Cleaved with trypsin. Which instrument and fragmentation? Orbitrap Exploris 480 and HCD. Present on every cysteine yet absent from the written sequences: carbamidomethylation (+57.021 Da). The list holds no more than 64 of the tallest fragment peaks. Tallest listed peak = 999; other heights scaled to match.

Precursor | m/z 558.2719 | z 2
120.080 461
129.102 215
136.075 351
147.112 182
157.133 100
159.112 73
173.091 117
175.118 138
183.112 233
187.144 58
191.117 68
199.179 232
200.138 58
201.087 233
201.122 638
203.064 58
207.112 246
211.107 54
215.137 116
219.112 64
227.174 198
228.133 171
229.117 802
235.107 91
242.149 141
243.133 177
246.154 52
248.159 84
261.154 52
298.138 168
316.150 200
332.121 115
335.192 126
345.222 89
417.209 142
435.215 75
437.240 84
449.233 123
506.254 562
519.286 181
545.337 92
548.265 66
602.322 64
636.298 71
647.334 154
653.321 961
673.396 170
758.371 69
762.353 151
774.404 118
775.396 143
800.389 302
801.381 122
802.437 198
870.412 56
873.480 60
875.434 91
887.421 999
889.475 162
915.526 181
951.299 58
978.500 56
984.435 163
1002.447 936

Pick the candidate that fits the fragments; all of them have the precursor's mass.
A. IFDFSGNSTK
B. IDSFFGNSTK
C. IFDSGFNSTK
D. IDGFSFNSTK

Answer: B
In terms of matched b and y ions, the counts are 6 for A, 11 for B, 6 for C and 7 for D.

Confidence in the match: 99%
Fragment assignments: 147.112 = y1; 248.159 = y2; 335.192 = y3; 449.233 = y4; 506.254 = y5; 653.321 = y6; 800.389 = y7; 887.421 = y8; 1002.447 = y9; 229.117 = b2; 316.150 = b3; 129.102 = y1-H2O; 636.298 = y6-NH3; 984.435 = y9-H2O; 211.107 = b2-H2O; 298.138 = b3-H2O; 201.122 = a2; 203.064 = int(DS); 207.112 = int(SF-CO); 235.107 = int(SF); 120.080 = imm F